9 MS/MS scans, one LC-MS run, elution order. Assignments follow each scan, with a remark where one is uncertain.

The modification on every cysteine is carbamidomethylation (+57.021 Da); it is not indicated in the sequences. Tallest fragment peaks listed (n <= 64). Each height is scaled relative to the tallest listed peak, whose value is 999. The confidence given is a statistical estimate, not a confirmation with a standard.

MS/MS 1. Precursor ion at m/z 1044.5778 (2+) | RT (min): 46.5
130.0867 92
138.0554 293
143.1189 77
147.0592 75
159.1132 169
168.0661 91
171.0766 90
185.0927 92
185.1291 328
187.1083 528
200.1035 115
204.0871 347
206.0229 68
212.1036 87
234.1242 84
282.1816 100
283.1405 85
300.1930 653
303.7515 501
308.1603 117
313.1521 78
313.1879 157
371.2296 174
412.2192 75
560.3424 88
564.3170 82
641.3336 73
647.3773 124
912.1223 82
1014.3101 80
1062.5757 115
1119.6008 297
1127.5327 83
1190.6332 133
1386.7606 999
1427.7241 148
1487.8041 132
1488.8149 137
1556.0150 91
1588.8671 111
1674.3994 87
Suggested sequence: SVLAQTTPVAGSQSLSSGVVAK picked at isotope +1 (confidence 99%)
Protein match: Serine/arginine repetitive matrix 2 (SRRM2, A0A5F5PZI8)
Marked peaks: 1386.7606 -> y15, 300.1930 -> b3, 187.1083 -> b2, 185.1291 -> int. LA, 1119.6008 -> y12, 371.2296 -> b4, 159.1132 -> a2, 313.1879 -> int. LAQ, 1488.8149 -> y16 M+1, 1190.6332 -> y13, 1487.8041 -> y16, 647.3773 -> y7, 1062.5757 -> y11, 200.1035 -> int. AQ, 1588.8671 -> y17, 282.1816 -> b3-H2O, 130.0867 -> y1-NH3, 560.3424 -> y6, 412.2192 -> int. PVAGS

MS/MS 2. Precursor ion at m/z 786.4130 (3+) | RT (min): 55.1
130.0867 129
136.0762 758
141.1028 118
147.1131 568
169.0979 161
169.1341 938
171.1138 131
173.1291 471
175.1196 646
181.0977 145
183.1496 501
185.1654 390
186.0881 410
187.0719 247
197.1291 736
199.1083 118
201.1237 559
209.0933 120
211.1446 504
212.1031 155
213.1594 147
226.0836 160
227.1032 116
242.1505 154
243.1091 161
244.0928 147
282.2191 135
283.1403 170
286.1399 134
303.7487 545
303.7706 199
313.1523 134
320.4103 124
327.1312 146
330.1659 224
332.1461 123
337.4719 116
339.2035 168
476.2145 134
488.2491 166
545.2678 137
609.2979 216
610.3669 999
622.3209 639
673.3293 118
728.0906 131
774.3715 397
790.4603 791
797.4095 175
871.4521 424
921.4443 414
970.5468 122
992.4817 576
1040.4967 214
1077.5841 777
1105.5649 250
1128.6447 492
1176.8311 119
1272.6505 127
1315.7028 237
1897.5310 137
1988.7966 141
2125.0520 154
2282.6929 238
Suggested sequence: HTSSLTVANEPILAFTQGSPER picked at isotope +2 (confidence 90%)
Protein match: Multifunctional fusion protein (ALDH4A1, A0A9L0TI01)
Marked peaks: 175.1196 -> y1, 992.4817 -> y9, 921.4443 -> y8, 774.3715 -> y7, 1105.5649 -> y10, 1315.7028 -> y12, 609.2979 -> b6-H2O, 1040.4967 -> b10, 797.4095 -> b8, 488.2491 -> y4, 545.2678 -> y5, 673.3293 -> y6

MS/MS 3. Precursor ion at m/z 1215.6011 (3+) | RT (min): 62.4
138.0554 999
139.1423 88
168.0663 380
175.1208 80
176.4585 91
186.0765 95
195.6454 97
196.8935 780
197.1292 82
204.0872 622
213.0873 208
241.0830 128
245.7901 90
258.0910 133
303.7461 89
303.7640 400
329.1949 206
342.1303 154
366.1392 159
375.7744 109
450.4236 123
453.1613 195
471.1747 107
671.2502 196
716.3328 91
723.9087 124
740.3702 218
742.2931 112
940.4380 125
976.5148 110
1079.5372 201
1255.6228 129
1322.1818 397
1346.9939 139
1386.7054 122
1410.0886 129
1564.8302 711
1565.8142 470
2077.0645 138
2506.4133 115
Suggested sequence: EEETEAAIGAPPAATEGPETKPVLMALAEGPGAEGPR picked at isotope +1 (confidence 60%)
Marked peaks: 1564.8302 -> y16, 1322.1818 -> y27^2, 740.3702 -> y8, 329.1949 -> y3, 671.2502 -> b6-H2O, 2077.0645 -> y21, 1255.6228 -> y13, 241.0830 -> b2-H2O, 940.4380 -> y10, 742.2931 -> b7-H2O, 471.1747 -> b4-H2O, 175.1208 -> y1

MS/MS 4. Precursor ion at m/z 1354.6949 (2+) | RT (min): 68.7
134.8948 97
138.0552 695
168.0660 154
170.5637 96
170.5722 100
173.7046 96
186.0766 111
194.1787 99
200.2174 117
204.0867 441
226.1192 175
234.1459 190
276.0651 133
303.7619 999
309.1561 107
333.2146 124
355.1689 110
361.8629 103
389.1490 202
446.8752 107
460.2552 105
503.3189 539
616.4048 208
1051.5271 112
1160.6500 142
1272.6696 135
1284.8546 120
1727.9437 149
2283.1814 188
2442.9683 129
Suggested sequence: ICDFGSVSNPQTIQESTGGIIGLVSK picked at isotope +1 (confidence 90%)
Marked peaks: 503.3189 -> y5, 616.4048 -> y6, 389.1490 -> b3, 234.1459 -> y2, 1727.9437 -> y17, 1160.6500 -> y12, 333.2146 -> y3

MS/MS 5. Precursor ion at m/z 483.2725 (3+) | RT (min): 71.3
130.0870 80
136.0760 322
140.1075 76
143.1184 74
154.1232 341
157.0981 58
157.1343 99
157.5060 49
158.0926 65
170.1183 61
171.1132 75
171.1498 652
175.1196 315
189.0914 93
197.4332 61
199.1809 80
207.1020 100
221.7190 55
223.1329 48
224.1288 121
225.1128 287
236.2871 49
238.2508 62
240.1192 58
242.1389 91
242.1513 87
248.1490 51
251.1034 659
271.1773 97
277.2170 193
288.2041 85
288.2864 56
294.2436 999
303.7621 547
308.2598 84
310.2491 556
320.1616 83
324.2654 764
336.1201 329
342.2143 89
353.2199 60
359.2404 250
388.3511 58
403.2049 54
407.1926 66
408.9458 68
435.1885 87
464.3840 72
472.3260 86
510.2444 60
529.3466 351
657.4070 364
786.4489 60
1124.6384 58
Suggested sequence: DYGVLLEGAGLALR picked at isotope +1 (confidence 99%)
Marked peaks: 251.1034 -> a2, 657.4070 -> y7, 529.3466 -> y5, 336.1201 -> b3, 136.0760 -> imm. Y, 175.1196 -> y1, 359.2404 -> y3, 271.1773 -> y2-NH3, 342.2143 -> y3-NH3, 242.1513 -> int. AGL, 435.1885 -> b4, 472.3260 -> y4, 288.2041 -> y2, 320.1616 -> int. YGV, 407.1926 -> a4, 158.0926 -> y1-NH3, 786.4489 -> y8

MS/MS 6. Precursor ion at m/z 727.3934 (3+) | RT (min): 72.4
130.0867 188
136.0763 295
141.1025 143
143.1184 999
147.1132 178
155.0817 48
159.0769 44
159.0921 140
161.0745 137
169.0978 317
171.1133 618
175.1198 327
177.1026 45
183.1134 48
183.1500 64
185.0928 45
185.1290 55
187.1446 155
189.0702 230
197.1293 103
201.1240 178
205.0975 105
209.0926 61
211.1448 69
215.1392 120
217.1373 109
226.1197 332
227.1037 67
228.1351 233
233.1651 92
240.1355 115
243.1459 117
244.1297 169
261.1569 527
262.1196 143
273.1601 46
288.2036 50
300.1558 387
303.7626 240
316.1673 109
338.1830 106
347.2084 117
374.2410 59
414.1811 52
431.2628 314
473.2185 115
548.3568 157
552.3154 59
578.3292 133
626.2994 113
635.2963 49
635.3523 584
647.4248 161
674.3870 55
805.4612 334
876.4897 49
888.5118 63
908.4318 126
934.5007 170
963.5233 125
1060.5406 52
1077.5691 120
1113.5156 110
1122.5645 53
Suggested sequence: AVEVPAFTSSLNSNDVFLLR picked at isotope +1 (confidence 90%)
Protein match: Villin-1 (AVIL, F7DP13)
Marked peaks: 143.1184 -> a2, 171.1133 -> b2, 300.1558 -> b3, 175.1198 -> y1, 647.4248 -> y5, 548.3568 -> y4, 963.5233 -> y8, 1077.5691 -> y9, 316.1673 -> int. PAF, 1060.5406 -> y9-NH3, 288.2036 -> y2, 876.4897 -> y7

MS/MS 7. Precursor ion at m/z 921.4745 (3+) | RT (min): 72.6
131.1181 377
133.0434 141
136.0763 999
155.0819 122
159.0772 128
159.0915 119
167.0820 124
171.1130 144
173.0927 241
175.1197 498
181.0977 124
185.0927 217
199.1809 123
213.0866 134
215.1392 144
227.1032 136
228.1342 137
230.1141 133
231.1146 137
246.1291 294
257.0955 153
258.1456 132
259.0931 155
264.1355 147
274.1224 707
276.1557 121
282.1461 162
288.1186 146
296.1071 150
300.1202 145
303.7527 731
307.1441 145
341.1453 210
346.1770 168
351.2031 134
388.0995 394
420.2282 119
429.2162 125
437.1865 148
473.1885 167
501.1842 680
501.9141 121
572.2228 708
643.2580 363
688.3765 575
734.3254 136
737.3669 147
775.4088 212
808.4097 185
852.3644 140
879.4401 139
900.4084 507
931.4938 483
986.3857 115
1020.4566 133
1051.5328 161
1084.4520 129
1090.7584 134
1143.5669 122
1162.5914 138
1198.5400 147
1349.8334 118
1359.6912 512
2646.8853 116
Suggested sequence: APGPVDAYEIQFIPTTEGVSPPFTAR picked at isotope +2 (confidence 60%)
Marked peaks: 136.0763 -> imm. Y, 688.3765 -> y6, 1359.6912 -> y13, 900.4084 -> b9, 175.1197 -> y1, 931.4938 -> y9, 775.4088 -> y7, 346.1770 -> int. PFT, 282.1461 -> int. SPP, 264.1355 -> int. SPP-H2O, 288.1186 -> int. TEG, 351.2031 -> int. PGPV, 429.2162 -> int. SPPF

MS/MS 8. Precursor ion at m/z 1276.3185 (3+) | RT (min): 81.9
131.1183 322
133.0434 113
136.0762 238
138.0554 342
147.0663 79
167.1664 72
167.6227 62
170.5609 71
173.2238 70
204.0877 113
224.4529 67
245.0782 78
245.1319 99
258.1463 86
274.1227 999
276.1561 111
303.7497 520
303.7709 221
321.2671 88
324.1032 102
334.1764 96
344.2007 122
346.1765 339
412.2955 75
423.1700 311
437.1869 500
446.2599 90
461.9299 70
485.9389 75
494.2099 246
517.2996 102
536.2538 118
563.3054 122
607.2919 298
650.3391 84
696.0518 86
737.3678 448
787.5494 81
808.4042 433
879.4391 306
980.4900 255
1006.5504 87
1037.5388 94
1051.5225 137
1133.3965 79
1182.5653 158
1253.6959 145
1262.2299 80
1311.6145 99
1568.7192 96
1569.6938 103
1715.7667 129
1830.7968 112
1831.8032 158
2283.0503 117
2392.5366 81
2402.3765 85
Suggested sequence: MLVVLLQANRDPDAGIDEAQVEQDAQTLFQAGELK picked at isotope +1 (confidence 40%); alternatively MLVVLLQANRDPDAGIDEAQVEQDAQ(+0.98)TLFQAGELK (confidence 5%); alternatively MLVVLLQANRDPDAGIDEAQ(+0.98)VEQDAQTLFQAGELK (confidence 5%); alternatively MLVVLLQANRDPDAGIDEAQVEQ(+0.98)DAQTLFQAGELK (confidence 5%)
The 1 Da shift has two readings: isotope or deamidation.
Marked peaks for the leading candidate: 1253.6959 -> b11, 1051.5225 -> y19-H2O^2, 344.2007 -> b3, 517.2996 -> y5, 245.1319 -> b2, 446.2599 -> y4, 1006.5504 -> y9

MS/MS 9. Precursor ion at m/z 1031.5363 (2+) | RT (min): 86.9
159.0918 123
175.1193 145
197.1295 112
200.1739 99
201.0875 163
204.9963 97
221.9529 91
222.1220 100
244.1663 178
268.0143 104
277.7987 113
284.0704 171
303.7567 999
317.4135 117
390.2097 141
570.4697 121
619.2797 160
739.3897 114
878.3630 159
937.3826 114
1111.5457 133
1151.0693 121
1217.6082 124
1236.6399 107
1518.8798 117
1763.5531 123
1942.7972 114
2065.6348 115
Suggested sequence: SSVAAEVISLLLSGDGGDSQR picked at isotope +1 (confidence 90%)
Protein match: Thrombomodulin (THBD, F6PNE7)
Marked peaks: 619.2797 -> y6, 878.3630 -> y9, 175.1193 -> y1, 390.2097 -> y3, 1217.6082 -> y12, 739.3897 -> b8-H2O

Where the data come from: Source organism: Equus caballus. Recorded for this sample: material: dental pulp of cheek tooth; extract: guanidine hydrochloride extract. The proteins were cleaved with trypsin. Source instrument: Q Exactive HF.